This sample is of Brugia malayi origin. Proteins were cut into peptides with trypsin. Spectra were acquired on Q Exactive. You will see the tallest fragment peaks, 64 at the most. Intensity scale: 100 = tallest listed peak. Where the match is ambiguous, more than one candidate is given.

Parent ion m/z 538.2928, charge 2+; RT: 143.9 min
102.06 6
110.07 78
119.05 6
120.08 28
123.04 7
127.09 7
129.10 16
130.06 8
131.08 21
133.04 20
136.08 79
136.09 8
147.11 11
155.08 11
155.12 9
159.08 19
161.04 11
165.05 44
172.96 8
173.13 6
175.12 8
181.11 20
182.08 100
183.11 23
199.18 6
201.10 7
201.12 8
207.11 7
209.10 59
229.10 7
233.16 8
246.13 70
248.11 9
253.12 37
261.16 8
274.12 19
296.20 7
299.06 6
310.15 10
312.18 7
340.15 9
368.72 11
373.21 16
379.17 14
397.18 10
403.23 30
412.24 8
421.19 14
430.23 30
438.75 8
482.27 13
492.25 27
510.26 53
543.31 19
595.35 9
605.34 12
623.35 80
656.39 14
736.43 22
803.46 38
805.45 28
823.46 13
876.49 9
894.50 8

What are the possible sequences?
{"HATSLLLSAY": "99%"}

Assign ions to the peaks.
182.08: y1+ | 253.12: y2+ | 340.15: y3+ | 209.10: b2+ | 310.15: b3+ | 397.18: b4+ | 510.26: b5+ | 623.35: b6+ | 312.18: b6++ | 736.43: b7+ | 368.72: b7++ | 823.46: b8+ | 412.24: b8++ | 894.50: b9+ | 379.17: b4-H2O+ | 492.25: b5-H2O+ | 605.34: b6-H2O+ | 805.45: b8-H2O+ | 403.23: b8-H2O++ | 876.49: b9-H2O+ | 438.75: b9-H2O++ | 181.11: a2+ | 482.27: a5+ | 595.35: a6+ | 131.08: int(SA-CO) | 159.08: int(SA) | 173.13: int(SL-CO) | 183.11: int(SL-H2O) | 201.12: int(SL) | 373.21: int(ATSL) | 110.07: immonium H | 136.08: immonium Y

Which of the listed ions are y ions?
y1, y2 and y3.